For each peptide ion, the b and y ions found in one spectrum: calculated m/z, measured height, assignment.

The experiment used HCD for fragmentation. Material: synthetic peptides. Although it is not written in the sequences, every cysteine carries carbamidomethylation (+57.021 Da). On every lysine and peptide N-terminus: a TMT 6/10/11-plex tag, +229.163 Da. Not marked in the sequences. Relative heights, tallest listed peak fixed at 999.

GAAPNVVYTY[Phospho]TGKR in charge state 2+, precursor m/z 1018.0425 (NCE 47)
358.2288	999 b2+
429.2659	569 b3+
287.1917	559 b1+
640.3616	260 b5+
175.1190	170 y1+
739.4300	120 b6+
838.4984	70 b7+
589.3983	60 y3+
526.3187	30 b4+
532.3768	30 y2+
1001.5618	30 b8+
690.4460	20 y4+
1034.5233	10 y6+
1197.5867	10 y7+

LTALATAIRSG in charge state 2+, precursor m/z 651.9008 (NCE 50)
515.3391	999 b3+
628.4232	659 b4+
343.2543	579 b1+
444.3019	529 b2+
699.4603	370 b5+
319.1725	180 y3+
800.5079	110 b6+
432.2565	90 y4+
503.2936	90 y5+
163.0713	70 y2+
675.3784	60 y7+
604.3413	40 y6+
859.4996	40 y9+
960.5472	40 y10+
430.2534	30 y9++
788.4625	30 y8+
871.5450	20 b7+

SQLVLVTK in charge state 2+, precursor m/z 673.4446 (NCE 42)
445.2608	999 b2+
558.3448	819 b3+
657.4133	649 b4+
477.3234	609 y2+
317.2022	500 b1+
376.2757	500 y1+
576.3918	320 y3+
770.4974	310 b5+
689.4759	280 y4+
788.5443	90 y5+
869.5658	90 b6+
901.6284	30 y6+
515.3471	20 y7++

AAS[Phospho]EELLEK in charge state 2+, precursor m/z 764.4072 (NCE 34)
376.2757	999 y1+
301.2073	679 b1+
372.2444	490 b2+
505.3183	490 y2+
618.4024	330 y3+
731.4865	320 y4+
989.5717	150 y6+
860.5291	140 y5+
797.3280	60 b5+
910.4120	50 b6+